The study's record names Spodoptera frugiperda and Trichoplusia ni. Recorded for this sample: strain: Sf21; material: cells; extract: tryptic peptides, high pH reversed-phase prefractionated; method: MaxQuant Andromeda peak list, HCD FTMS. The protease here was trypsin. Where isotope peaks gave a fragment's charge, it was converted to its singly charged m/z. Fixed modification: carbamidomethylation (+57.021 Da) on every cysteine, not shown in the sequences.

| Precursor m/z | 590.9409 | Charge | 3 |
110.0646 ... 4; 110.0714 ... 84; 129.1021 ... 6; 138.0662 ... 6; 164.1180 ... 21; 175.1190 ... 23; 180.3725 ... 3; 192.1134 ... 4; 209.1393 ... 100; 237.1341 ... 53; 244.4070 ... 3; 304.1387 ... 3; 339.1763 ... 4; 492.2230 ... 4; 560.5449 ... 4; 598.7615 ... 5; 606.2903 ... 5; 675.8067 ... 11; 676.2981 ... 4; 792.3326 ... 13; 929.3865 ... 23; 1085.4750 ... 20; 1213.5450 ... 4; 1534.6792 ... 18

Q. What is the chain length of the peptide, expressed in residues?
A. Its length is 16 residues.

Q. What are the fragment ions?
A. 175.12 y1, 492.22 y4, 792.33 y7, 929.39 y8, 1085.48 y10, 1213.55 y11, 675.81 y12++, 1534.68 y14, 237.13 b2, 598.76 y11-NH3++, 110.06 b2-H2O++, 209.14 a2, 110.07 imm(H)

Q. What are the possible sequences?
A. HVPSHQGVHGNEMADR
Chance of being right: 99%

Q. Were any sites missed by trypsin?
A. None were missed.